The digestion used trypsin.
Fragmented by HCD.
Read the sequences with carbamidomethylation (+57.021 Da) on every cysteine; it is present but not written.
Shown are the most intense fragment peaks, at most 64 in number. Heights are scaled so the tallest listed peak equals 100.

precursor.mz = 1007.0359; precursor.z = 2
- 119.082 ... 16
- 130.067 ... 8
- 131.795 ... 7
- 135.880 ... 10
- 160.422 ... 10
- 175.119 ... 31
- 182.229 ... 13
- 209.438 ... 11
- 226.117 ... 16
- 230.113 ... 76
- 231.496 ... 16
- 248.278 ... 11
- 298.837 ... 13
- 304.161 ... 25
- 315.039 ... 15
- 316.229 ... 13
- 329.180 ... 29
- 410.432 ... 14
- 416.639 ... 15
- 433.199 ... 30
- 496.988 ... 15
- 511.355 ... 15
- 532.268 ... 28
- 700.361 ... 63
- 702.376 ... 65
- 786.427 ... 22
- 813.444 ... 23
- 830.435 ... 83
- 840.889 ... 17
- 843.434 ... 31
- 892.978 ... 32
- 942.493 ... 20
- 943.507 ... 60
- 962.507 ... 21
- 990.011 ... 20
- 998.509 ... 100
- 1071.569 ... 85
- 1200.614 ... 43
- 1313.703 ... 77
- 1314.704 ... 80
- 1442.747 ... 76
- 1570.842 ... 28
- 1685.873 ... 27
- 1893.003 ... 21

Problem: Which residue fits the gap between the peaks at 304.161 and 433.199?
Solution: The gap equals 129.038 and corresponds to glutamate (E), which has a residue mass of 129.043.

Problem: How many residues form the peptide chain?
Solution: 17 residues in total.

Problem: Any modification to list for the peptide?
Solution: Modifications to report: none.

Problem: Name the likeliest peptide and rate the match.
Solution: TQVNKELEQLQGLVEER [99%]

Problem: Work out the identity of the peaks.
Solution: y1 175.119, b2 230.113, y2 304.161, b3 329.180, y3 433.199, y4 532.268, b6 700.361, y6 702.376, b7 813.444, y7 830.435, b8 942.493, y8 943.507, precursor-NH3++ 998.509, y9 1071.569, y10 1200.614, y11 1313.703, y11 isotope 1314.704, y12 1442.747, y13 1570.842

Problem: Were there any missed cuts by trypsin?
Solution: 1 left uncut: after K5.

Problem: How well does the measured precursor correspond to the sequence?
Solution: The calculated m/z equals 1007.0342; accordingly, the error equals +1.7 ppm.

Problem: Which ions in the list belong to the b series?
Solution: b2, b3, b6, b7 and b8.